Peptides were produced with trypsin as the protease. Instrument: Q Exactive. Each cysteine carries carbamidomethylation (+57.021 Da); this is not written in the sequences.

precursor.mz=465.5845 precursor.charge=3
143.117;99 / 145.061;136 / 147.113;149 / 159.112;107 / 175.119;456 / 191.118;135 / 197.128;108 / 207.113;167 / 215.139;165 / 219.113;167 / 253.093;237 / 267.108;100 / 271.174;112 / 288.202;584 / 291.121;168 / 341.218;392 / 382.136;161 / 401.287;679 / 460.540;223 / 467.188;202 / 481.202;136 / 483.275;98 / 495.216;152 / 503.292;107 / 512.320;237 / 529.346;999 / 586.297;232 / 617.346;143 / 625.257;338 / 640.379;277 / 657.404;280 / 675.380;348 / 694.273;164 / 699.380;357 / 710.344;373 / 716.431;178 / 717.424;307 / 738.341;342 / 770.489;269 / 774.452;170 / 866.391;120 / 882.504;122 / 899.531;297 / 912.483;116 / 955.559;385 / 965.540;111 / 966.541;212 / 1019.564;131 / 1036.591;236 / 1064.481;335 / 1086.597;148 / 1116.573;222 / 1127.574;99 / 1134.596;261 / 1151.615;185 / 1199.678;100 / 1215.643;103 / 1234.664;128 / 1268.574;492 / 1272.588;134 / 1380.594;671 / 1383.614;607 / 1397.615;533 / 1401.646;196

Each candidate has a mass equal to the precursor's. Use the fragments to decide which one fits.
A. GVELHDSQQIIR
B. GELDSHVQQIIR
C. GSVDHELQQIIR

Best fit: C
Matched b and y ions by option: 7 for A, 7 for B and 13 for C.

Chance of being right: 99%
Fragment ions: 175.119 y1 +R; 288.202 y2 +I; 401.287 y3 +I; 529.346 y4 +Q; 657.404 y5 +Q; 770.489 y6 +L; 899.531 y7 +E; 1036.591 y8 +H; 1151.615 y9 +D; 145.061 b2 +GS; 625.257 b6; 738.341 b7 +L; 866.391 b8 +Q; 271.174 y2-NH3; 512.320 y4-NH3; 640.379 y5-NH3; 882.504 y7-NH3; 1019.564 y8-NH3; 1134.596 y9-NH3; 710.344 a7; 382.136 internal DHE; 481.202 internal VDHE; 495.216 internal DHEL